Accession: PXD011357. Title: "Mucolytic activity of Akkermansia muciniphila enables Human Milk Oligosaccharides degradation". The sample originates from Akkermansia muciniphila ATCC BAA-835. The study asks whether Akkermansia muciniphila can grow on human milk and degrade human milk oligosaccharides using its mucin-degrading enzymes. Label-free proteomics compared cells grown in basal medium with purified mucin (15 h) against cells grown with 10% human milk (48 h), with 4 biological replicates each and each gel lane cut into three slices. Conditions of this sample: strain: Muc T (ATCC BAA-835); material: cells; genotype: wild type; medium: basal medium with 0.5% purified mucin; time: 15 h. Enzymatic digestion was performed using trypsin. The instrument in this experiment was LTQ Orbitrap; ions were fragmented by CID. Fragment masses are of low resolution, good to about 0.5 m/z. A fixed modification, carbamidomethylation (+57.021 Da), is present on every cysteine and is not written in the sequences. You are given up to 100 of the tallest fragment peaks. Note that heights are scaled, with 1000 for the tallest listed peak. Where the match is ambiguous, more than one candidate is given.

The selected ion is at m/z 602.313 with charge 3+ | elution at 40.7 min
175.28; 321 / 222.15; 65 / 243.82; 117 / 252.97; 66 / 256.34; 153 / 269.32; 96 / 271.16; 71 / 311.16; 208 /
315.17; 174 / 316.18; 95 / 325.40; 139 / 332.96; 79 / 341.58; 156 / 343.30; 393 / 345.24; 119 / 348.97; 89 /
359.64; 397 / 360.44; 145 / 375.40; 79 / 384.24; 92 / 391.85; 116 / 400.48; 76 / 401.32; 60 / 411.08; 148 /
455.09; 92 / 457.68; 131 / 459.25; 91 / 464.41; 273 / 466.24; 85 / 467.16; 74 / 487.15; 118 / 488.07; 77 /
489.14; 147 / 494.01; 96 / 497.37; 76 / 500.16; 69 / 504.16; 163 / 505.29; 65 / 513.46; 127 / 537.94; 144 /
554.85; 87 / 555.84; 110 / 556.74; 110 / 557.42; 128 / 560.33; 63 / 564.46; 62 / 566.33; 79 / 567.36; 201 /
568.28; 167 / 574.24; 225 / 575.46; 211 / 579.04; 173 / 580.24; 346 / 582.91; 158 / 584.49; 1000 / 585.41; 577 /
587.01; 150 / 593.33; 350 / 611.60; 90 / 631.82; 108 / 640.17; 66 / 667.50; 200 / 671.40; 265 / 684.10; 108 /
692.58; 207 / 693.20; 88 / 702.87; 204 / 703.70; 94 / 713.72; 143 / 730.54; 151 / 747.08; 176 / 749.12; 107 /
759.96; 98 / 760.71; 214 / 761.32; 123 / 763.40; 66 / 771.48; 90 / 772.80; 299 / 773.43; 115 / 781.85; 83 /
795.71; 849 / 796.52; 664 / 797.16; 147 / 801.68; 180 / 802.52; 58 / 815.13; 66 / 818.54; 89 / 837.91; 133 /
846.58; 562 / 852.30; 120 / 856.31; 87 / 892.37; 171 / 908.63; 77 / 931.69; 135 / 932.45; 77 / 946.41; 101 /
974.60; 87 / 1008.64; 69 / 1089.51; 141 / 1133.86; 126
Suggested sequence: LTADGIGAVVSYIHM[Oxidation]GGK
Match probability: 0.95
Calculated monoisotopic mass: 1803.9189 Da
Intensity explained: 17%
Species: Akkermansia muciniphila
Fragment assignments: 504.16 y9++, 574.24 b12++, 702.87 y14++, 760.71 y15++, 772.80 b15++, 795.71 y16++, 801.68 b16++, 846.58 y17++, 908.63 y8